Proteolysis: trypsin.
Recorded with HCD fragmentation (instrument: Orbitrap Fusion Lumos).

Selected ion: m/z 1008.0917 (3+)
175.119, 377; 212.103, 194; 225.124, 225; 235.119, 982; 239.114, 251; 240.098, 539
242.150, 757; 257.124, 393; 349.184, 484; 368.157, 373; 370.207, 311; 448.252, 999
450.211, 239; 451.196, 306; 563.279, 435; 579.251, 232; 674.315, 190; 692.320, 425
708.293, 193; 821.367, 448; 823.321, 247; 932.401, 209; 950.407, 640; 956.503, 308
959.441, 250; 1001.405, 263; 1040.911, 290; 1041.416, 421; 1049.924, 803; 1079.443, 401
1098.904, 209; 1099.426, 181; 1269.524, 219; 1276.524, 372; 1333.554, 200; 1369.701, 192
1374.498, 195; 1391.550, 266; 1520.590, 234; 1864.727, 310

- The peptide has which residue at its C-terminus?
  Arginine, written R.

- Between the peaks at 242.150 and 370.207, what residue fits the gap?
  That is a gap of 128.057, so it matches glutamine (Q) (residue mass 128.059).

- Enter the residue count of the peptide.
  Its length is 26 residues.

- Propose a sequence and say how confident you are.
  - IQQQAGTVPHSQEEDS(+79.97)QEEEEDVSSR (firm, 99%)

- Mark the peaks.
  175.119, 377 y1; 212.103, 194 ?; 225.124, 225 b2-NH3; 235.119, 982 int. PH; 239.114, 251 ?; 240.098, 539 ?
242.150, 757 b2; 257.124, 393 int. QQ; 349.184, 484 y3; 368.157, 373 ?; 370.207, 311 b3; 448.252, 999 y4
450.211, 239 int. PHSQ; 451.196, 306 ?; 563.279, 435 y5; 579.251, 232 int. PHSQE; 674.315, 190 y6-H2O; 692.320, 425 y6
708.293, 193 int. PHSQEE; 821.367, 448 y7; 823.321, 247 ?; 932.401, 209 y8-H2O; 950.407, 640 y8; 956.503, 308 ?
959.441, 250 ?; 1001.405, 263 y17-H3PO4²⁺; 1040.911, 290 ?; 1041.416, 421 ?; 1049.924, 803 y18-H3PO4²⁺; 1079.443, 401 y9
1098.904, 209 y18²⁺; 1099.426, 181 ?; 1269.524, 219 ?; 1276.524, 372 y11-H3PO4; 1333.554, 200 ?; 1369.701, 192 ?
1374.498, 195 y11; 1391.550, 266 y12-H3PO4; 1520.590, 234 y13-H3PO4; 1864.727, 310 y16-H3PO4